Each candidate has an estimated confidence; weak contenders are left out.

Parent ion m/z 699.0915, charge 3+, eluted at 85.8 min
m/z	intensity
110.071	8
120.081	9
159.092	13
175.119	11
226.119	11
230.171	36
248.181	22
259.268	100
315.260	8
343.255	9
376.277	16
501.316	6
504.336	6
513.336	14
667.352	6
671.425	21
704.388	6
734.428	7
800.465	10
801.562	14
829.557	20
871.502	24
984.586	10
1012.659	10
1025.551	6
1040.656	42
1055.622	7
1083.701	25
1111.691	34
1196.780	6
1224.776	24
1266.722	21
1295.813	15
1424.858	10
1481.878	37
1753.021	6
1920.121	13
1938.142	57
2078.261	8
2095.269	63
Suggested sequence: (tmt)-IK(tmt)EPNALAEGIAAALR
Est. probability: 0.99
PTMs: a TMT 6/10/11-plex tag on the N-terminus and a TMT 6/10/11-plex tag on K2
Molecular formula: C88[13C]8H165N23[15N]2O26
Calculated mass: 2094.2567 Da
Matched intensity: 61%
Protein: Mannitol-1-phosphate 5-dehydrogenase (mtlD, P42957)
Organism: Bacillus subtilis
Precursor neutral mass: 2094.253 Da
Residues whose order the peaks leave open: K2-E3, P4-N5, A12-L15
Assignments: 175.119 y1, 230.171 tag ion, 315.260 a1, 343.255 b1, 501.316 y5, 671.425 y7, 800.465 y8, 801.562 a3, 829.557 b3, 871.502 y9, 984.586 y10, 1012.659 a5, 1040.656 b5, 1055.622 y11, 1083.701 a6, 1111.691 b6, 1196.780 a7, 1224.776 b7, 1266.722 y13, 1295.813 b8, 1424.858 b9, 1481.878 b10, 1753.021 y15, 2095.269 p

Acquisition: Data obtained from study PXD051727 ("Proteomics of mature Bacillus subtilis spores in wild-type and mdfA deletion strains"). organism=Bacillus subtilis PY79. Sample conditions: strain: PY79; material: mature spores; extract: high pH reversed-phase peptide fraction; fraction: 7. Proteolysis was carried out with trypsin. Spectra from Orbitrap Fusion.